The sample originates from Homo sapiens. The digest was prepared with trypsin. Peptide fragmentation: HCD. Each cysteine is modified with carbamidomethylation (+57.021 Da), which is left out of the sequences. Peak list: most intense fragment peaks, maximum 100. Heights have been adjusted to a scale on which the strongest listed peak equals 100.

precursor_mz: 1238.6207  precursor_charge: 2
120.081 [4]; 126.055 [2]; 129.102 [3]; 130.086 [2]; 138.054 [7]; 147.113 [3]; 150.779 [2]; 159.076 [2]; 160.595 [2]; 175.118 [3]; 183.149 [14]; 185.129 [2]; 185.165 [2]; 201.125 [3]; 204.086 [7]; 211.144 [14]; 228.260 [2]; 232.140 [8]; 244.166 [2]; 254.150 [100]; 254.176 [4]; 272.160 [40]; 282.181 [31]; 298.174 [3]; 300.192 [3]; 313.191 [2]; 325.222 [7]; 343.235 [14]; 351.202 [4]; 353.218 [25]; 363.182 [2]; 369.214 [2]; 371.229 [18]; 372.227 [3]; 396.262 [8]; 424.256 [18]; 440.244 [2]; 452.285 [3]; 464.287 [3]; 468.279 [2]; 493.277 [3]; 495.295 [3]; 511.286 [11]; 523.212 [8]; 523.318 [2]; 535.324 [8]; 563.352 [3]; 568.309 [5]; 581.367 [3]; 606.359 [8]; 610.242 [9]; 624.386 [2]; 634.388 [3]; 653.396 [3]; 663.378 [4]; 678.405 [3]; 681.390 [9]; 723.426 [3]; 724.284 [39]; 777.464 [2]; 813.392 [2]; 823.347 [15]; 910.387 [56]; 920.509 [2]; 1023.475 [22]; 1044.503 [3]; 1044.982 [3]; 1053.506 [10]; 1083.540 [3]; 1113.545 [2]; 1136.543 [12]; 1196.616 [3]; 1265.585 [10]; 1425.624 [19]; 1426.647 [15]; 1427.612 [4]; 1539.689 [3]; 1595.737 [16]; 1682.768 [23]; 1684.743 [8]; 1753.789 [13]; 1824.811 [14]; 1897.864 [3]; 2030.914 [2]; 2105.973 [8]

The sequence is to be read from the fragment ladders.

With m/z 1238.6207 and charge 2+, the precursor has a neutral mass of 2475.227 Da.

y ladder from the C-terminus, baseline water + proton = 19.018:
y1 175.118: +156.100 = R
y2 232.140: +57.022 = G
y3 363.182: +131.042 = M
y4 523.212: +160.030 = C(+57.02)
y5 610.242: +87.030 = S
y6 724.284: +114.042 = N
y7 823.347: +99.063 = V
y8 910.387: +87.040 = S
y9 1023.475: +113.088 = L/I
y10 1136.543: +113.068 = L/I
y11 1265.585: +129.042 = E
y12 1425.624: +160.039 = C(+57.02)
y14 1595.737: +170.113 = possibly A + V, or G + L/I
y15 1682.768: +87.031 = S
y16 1753.789: +71.021 = A
y17 1824.811: +71.022 = A
y? 2105.973: +281.162 = an open gap
Between the last y ion and the whole peptide (MH+): 370.26 = an open gap

Series: b; read from: N-terminus; start: a proton (1.007):
b2 159.076: +158.069 = possibly A + S, or G + T
b3 272.160: +113.084 = L/I
b4 371.229: +99.069 = V
b5 468.279: +97.050 = P
b6 581.367: +113.088 = L/I
b8 723.426: +142.059 = perhaps A + A

Across the two ladders, b 581.367 to the complement of y 1824.811: 71.06 = A

These steps get as far as [gap 158.069]LVPLAAAS[gap 170.113]CELLSVNSCMGR, leaving the gaps open. L stands for leucine or isoleucine, which have the same mass.

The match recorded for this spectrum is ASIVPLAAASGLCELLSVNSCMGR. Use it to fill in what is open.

158.069 = AS (calculated 158.069)
170.113 = GL (calculated 170.106)
The whole peptide comes to 2475.228 Da, against 2475.227 measured.

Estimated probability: 0.99
Peak assignments: 159.076 = b2, 175.118 = y1, 183.149 = internal-PL-CO, 185.129 = internal-LA, 201.125 = internal-SI, 211.144 = internal-PL, 232.140 = y2, 244.166 = a3, 254.150 = b3-H2O, 272.160 = b3, 282.181 = internal-PLA, 300.192 = internal-SIV, 343.235 = a4, 353.218 = b4-H2O, 363.182 = y3, 371.229 = b4, 424.256 = internal-PLAAA, 468.279 = b5, 511.286 = internal-PLAAAS, 523.212 = y4, 563.352 = b6-H2O, 581.367 = b6, 610.242 = y5, 634.388 = b7-H2O, 723.426 = b8, 724.284 = y6, 823.347 = y7, 910.387 = y8, 920.509 = b11-H2O, 1023.475 = y9, 1044.503 = y20-H2O 2+, 1044.982 = y20-NH3 2+, 1053.506 = y20 2+, 1136.543 = y10, 1265.585 = y11, 1425.624 = y12, 1595.737 = y14, 1682.768 = y15, 1753.789 = y16, 1824.811 = y17, 2105.973 = y20